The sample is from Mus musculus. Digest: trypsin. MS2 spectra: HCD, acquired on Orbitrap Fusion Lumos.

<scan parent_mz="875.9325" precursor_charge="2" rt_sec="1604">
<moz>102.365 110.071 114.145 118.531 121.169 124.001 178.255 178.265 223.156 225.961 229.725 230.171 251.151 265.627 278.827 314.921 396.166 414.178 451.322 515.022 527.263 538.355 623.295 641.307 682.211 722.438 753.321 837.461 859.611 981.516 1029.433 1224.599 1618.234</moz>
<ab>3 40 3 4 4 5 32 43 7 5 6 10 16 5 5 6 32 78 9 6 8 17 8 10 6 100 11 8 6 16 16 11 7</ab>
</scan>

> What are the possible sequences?
EFHLNESGDPSSK(+304.21)
Assignment confidence: confident, 99%

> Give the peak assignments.
110.071 = immonium H; 223.156 = HL-CO internal; 251.151 = HL internal; 396.166 = b3-H2O; 414.178 = b3; 451.322 = y1; 527.263 = b4; 538.355 = y2; 623.295 = b5-H2O; 641.307 = b5; 722.438 = y4; 753.321 = b6-NH3; 837.461 = y5; 981.516 = y7; 1029.433 = b9; 1224.599 = y9